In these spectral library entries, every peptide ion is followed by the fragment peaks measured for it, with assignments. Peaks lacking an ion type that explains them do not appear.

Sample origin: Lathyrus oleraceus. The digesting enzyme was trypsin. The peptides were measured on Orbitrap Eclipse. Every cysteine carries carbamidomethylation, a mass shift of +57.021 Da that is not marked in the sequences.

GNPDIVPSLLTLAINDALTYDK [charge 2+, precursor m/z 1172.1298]
- 136.075,63 "Y immonium"
- 167.081,50 "internal-PS-H2O"
- 172.072,81 "b2"
- 185.091,62 "internal-PS"
- 212.103,53 "internal-NP"
- 213.087,625 "internal-PD"
- 280.165,121 "internal-PSL-H2O"
- 298.177,243 "internal-PSL"
- 326.172,615 "internal-PDI"
- 367.125,151 "b4-NH3"
- 384.151,309 "b4"
- 397.245,127 "internal-IVPS"
- 411.261,63 "internal-PSLL"
- 425.240,166 "internal-PDIV"
- 469.241,193 "a5"
- 480.210,473 "b5-NH3"
- 497.236,437 "b5"
- 526.252,140 "y4"
- 568.309,105 "a6"
- 579.277,303 "b6-NH3"
- 596.304,297 "b6"
- 639.336,102 "y5"
- 710.372,294 "y6"
- 825.394,99 "y7"
- 939.451,259 "y8"
- 1052.534,208 "y9"
- 1123.565,356 "y10"
- 1236.635,204 "y11"
- 1337.689,346 "y12"
- 1450.782,170 "y13"
- 1747.947,999 "y16"
- 1847.033,93 "y17"
Estimated confidence: 98%

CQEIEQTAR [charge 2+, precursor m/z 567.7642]
- 133.042,199 "a1"
- 175.118,228 "y1"
- 246.156,73 "y2"
- 272.070,182 "b2-NH3"
- 289.096,318 "b2"
- 347.203,138 "y3"
- 401.112,109 "b3-NH3"
- 418.139,238 "b3"
- 475.263,316 "y4"
- 478.744,88 "y8-H2O++"
- 586.292,74 "y5-H2O"
- 604.305,730 "y5"
- 717.388,556 "y6"
- 828.420,142 "y7-H2O"
- 846.432,999 "y7"
- 957.460,172 "y8-NH3"
- 974.488,94 "y8"
Estimated confidence: 99%

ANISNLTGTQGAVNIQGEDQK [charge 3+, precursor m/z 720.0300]
- 129.102,91 "y1-H2O"
- 147.113,63 "y1"
- 169.061,179 "b2-NH3"
- 186.087,598 "b2"
- 200.139,239 "internal-NI-CO"
- 202.082,75 "internal-SN"
- 214.119,93 "internal-VN"
- 228.134,132 "internal-NI"
- 257.161,102 "y2-H2O"
- 258.145,184 "y2-NH3"
- 275.172,256 "y2"
- 299.172,173 "b3"
- 315.167,67 "internal-NIS"
- 356.193,78 "internal-NIQ"
- 369.176,74 "b4-NH3"
- 386.205,105 "b4"
- 390.198,200 "y3"
- 430.157,107 "internal-QGED"
- 482.235,72 "b5-H2O"
- 500.247,80 "b5"
- 519.245,65 "y4"
- 576.262,803 "y5"
- 596.304,162 "b6-NH3"
- 613.330,222 "b6"
- 686.312,176 "y6-H2O"
- 687.296,471 "y6-NH3"
- 697.352,133 "b7-NH3"
- 704.319,580 "y6"
- 714.370,85 "b7"
- 817.403,438 "y7"
- 854.434,66 "b9-H2O"
- 855.424,60 "b9-NH3"
- 872.447,86 "b9"
- 914.420,164 "y8-NH3"
- 931.445,999 "y8"
- 1013.481,107 "y9-NH3"
- 1030.513,452 "y9"
- 1040.498,73 "b11-NH3"
- 1057.523,122 "b11"
- 1101.549,94 "y10"
- 1110.551,78 "b12-H2O"
- 1111.537,100 "b12-NH3"
- 1128.557,120 "b12"
- 1141.551,67 "y11-NH3"
- 1158.570,354 "y11"
Estimated confidence: 99%

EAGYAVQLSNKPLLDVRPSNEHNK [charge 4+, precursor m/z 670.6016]
- 110.071,58 "H immonium"
- 129.102,170 "y1-H2O"
- 136.076,880 "Y immonium"
- 173.092,243 "a2"
- 183.076,222 "b2-H2O"
- 193.097,326 "internal-GY-CO"
- 221.092,71 "internal-GY"
- 228.134,108 "internal-VQ"
- 243.145,77 "y2-H2O"
- 261.156,201 "y2"
- 292.129,155 "internal-AGY"
- 299.172,144 "internal-AVQ"
- 398.215,84 "y3"
- 403.162,406 "b4-H2O"
- 439.255,58 "internal-PLLD"
- 474.199,313 "b5-H2O"
- 531.776,69 "y9-H2O++"
- 532.271,136 "y9-NH3++"
- 540.781,999 "y9++"
- 654.357,101 "y17+++"
- 654.690,163 "y17+++ M+1"
- 697.043,235 "y18+++"
- 711.379,63 "y12++"
- 730.066,305 "y19+++"
- 730.400,503 "y19+++ M+1"
- 751.395,115 "y13-NH3++"
- 753.744,458 "y20+++"
- 754.079,813 "y20+++ M+1"
- 759.904,536 "y13++"
- 823.952,99 "y14++"
- 825.384,97 "y7"
- 827.104,147 "y22+++"
- 827.439,329 "y22+++ M+1"
- 880.972,101 "y15++"
- 915.978,95 "y16-NH3++"
- 924.487,341 "y16++"
- 972.515,102 "y17-NH3++"
- 981.027,235 "y17++"
- 981.526,317 "y17++ M+1"
- 1036.547,97 "y18-NH3++"
- 1045.057,91 "y18++"
- 1045.558,128 "y18++ M+1"
- 1080.550,121 "y9"
- 1518.798,102 "y13"
Estimated confidence: 99%